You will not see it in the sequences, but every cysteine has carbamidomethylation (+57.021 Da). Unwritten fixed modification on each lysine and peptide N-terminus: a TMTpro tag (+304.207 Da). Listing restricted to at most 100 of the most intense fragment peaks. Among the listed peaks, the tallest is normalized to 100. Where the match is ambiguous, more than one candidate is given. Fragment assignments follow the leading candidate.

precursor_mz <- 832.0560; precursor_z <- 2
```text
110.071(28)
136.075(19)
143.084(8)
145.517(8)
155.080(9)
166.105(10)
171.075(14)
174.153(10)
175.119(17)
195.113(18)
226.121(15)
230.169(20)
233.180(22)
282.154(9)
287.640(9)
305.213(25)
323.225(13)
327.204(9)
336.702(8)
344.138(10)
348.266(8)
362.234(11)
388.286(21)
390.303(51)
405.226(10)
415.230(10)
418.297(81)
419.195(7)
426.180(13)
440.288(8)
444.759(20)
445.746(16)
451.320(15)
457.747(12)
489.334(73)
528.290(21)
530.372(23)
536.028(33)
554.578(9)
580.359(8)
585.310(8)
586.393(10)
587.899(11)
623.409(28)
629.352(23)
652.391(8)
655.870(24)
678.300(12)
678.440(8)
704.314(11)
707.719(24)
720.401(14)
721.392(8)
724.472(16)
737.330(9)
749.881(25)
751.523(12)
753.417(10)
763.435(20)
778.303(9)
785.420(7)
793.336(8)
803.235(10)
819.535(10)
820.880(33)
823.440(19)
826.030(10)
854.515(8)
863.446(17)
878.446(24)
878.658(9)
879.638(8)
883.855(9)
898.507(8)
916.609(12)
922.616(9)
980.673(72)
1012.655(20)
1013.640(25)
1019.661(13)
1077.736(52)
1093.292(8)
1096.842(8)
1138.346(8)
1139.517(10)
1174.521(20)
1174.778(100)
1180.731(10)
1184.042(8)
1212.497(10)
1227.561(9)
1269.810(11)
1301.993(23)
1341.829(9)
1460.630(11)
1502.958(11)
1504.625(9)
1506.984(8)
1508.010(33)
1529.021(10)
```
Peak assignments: 451.320: y1 +K | 980.673: y3 +PK | 1077.736: y4 +P | 1174.778: y5 +P | 587.899: y5++ | 623.409: y6++ +A | 418.297: b1 +L | 489.334: b2 +A | 586.393: b3 +P | 390.303: a1 | 305.213: cleaved tag
Likeliest peptide: LAPPPKK
P(correct): 0.80
Neutral mass: 1662.097 Da

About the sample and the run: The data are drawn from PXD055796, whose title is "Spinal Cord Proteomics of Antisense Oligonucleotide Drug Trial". Sample from Homo sapiens. Sample details: run type: fraction series; material: spinal cord tissue; extract: high-pH reversed-phase peptide fraction; fraction: 43. Digestion: trypsin. Instrument: Orbitrap Astral (fragmentation by HCD).